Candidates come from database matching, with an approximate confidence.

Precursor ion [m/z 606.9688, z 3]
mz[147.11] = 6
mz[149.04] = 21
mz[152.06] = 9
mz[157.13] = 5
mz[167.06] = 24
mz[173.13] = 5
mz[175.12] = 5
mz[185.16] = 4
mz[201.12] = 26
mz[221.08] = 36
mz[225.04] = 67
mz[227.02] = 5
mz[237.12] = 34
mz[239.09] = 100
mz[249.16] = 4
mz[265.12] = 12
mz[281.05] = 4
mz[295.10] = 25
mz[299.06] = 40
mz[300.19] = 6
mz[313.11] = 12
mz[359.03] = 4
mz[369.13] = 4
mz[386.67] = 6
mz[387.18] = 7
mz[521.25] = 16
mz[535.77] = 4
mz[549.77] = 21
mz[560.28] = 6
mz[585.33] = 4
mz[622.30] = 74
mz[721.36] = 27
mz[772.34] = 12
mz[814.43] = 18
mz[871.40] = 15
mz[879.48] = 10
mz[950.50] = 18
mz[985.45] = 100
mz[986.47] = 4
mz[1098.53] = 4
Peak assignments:
- 985.45: b_8
- 622.30: y_6
- 721.36: y_7
- 549.77: b_9²⁺
- 521.25: y_5
- 871.40: b_7
- 772.34: b_6
- 386.67: b_6²⁺
- 175.12: y_1
- 1098.53: b_9
Proposed sequence: HDRYEAVNLVTGSMAR
Reliability: 90%
Modifications: none; Precursor mass error: +0.2 ppm; Matched intensity: 35%; Bond coverage: 7 of 15; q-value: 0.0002; Organism: Caenorhabditis elegans; Precursor neutral mass: 1817.885 Da; Stretches of unproven order: H1-A6, G12-A15

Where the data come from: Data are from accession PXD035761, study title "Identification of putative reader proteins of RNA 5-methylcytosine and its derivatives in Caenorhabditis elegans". The sample was taken from Caenorhabditis elegans. Recorded for this sample: material: whole worm lysate, RNA bait pulldown; time: gravid adult; medium: NGM plates with E. coli HB101. The digesting enzyme was trypsin. Instrument | Q Exactive. Where isotope peaks gave a fragment's charge, it was converted to its singly charged m/z.